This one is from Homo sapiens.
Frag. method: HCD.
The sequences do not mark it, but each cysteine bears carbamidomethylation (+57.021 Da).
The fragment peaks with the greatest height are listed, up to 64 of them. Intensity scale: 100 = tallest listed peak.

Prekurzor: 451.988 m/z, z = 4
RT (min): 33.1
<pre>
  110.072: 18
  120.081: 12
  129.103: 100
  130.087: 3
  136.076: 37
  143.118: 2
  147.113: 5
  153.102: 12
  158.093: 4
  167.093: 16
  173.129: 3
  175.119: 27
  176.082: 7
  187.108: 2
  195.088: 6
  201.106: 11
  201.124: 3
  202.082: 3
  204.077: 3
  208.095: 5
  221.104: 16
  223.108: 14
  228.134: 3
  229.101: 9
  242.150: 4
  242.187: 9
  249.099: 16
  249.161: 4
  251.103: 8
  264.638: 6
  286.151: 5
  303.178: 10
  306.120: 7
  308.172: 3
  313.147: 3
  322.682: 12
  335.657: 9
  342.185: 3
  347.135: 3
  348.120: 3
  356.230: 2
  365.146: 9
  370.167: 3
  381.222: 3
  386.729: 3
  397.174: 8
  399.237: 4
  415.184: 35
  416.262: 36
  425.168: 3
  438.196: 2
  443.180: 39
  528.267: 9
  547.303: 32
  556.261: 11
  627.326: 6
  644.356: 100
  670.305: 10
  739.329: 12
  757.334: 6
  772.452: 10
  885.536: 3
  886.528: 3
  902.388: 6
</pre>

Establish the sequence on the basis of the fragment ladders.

The uncharged mass of the precursor at m/z 451.988 (4+) is 1803.923 Da.

For the y series, read from the C-terminus and start from water plus a proton (19.018):
y1 175.119: +156.101 = R
y2 303.178: +128.059 = Q
y3 416.262: +113.084 = L/I
y4 547.303: +131.041 = M
y5 644.356: +97.053 = P
y6 772.452: +128.096 = K
y7 885.536: +113.084 = L/I
From the end of the y ladder to the whole peptide (MH+): 919.39 = a gap that this step does not resolve

b ions in order from the N-terminus, measured from a proton (1.007):
b2 249.099: +248.092 = a gap (could be M(+15.99) + T, in either order)
b3 306.120: +57.021 = G
b4 443.180: +137.060 = H
b5 556.261: +113.081 = L/I
b6 670.305: +114.044 = N
b7 757.334: +87.029 = S

b 757.334 plus y 885.536 differs from the neutral mass plus two protons by 163.07 = Y

Sequence with mass gaps: [gap 248.092]GHLNSYLKPMLQR. Any L could be I.

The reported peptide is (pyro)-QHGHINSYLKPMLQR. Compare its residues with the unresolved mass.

248.092 = (pyro)-QH (calculated 248.091)
The peptide's calculated mass is 1803.920 Da.

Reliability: 99%
Fragment assignments: [(175.119, "y1"), (303.178, "y2"), (416.262, "y3"), (547.303, "y4"), (644.356, "y5"), (322.682, "y5^2"), (772.452, "y6"), (386.729, "y6^2"), (885.536, "y7"), (249.099, "b2"), (306.120, "b3"), (443.180, "b4"), (556.261, "b5"), (670.305, "b6"), (335.657, "b6^2"), (757.334, "b7"), (158.093, "y1-NH3"), (286.151, "y2-NH3"), (399.237, "y3-NH3"), (627.326, "y5-NH3"), (425.168, "b4-H2O"), (739.329, "b7-H2O"), (370.167, "b7-H2O^2"), (902.388, "b8-H2O"), (221.104, "a2"), (415.184, "a4"), (528.267, "a5"), (167.093, "int. HG-CO"), (195.088, "int. HG"), (201.106, "int. PM-CO"), (202.082, "int. NS"), (223.108, "int. SY-CO"), (228.134, "int. IN"), (229.101, "int. PM"), (242.150, "int. LQ"), (242.187, "int. LK"), (251.103, "int. SY"), (308.172, "int. GHI"), (342.185, "int. PML"), (347.135, "int. NSY-H2O"), (365.146, "int. NSY"), (110.072, "imm. H"), (136.076, "imm. Y")]